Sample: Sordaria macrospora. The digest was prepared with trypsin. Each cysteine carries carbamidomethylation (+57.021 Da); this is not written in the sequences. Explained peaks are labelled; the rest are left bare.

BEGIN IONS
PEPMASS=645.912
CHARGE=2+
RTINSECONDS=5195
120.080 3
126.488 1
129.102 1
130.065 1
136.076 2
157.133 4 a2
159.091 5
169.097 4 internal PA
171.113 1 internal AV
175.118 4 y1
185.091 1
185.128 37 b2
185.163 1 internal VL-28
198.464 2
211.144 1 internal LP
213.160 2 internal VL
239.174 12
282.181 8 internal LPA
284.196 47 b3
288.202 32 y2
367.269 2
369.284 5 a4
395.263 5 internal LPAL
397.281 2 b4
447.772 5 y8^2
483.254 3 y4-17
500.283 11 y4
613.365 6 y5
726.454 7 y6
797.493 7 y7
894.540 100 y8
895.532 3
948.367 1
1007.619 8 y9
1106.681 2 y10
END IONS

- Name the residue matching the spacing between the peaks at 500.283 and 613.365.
  The spacing of 113.082 matches leucine or isoleucine (L/I), whose residue mass is 113.084.

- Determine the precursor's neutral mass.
  Result 1289.809 Da; calc: (m/z − 1.00728) × 2.

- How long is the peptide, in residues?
  12 amino acid residues.

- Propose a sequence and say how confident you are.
  * IAVLPALIPDIR (confidence 99%)

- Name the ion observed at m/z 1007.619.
  Peak at m/z 1007.619, assigned y9: the last 9 residues (LPALIPDIR), charge 1+.

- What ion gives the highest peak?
  For m/z 894.540, the assignment is y8: the last 8 residues (PALIPDIR), charge 1+.

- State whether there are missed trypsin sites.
  Missed cleavages: none.

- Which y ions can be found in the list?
  y1, y2, y4, y5, y6, y7, y8, y9 and y10.